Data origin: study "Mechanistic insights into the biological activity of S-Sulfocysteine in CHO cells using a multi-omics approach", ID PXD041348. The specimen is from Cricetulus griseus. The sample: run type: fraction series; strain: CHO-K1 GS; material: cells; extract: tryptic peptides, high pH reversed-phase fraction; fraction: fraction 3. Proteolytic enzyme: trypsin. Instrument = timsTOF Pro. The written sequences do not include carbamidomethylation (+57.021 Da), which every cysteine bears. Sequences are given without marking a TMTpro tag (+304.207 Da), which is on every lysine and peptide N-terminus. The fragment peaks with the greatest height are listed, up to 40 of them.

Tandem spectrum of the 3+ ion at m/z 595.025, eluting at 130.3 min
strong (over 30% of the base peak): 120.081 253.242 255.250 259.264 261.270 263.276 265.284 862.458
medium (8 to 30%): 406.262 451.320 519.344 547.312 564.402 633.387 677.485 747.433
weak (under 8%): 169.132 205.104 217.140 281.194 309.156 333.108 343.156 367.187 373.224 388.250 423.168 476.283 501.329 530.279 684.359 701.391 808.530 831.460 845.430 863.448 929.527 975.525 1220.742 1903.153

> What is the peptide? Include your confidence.
#1 TLNNDIMLIK (prob. 99%)

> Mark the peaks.
| m/z | ion |
|---|---|
| 451.320 | y1 |
| 564.402 | y2 |
| 677.485 | y3 |
| 808.530 | y4 |
| 406.262 | b1 |
| 519.344 | b2 |
| 633.387 | b3 |
| 747.433 | b4 |
| 862.458 | b5 |
| 501.329 | b2-H2O |
| 845.430 | b5-NH3 |

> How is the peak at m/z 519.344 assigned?
m/z 519.344 is b2: the first 2 residues (TL), charge 1+.

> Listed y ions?
y1, y2, y3 and y4.

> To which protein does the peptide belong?
Serine protease 1 (PRSS1, P00760, Bos taurus), residues 103 to 112.

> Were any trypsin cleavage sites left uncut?
No missed cleavages.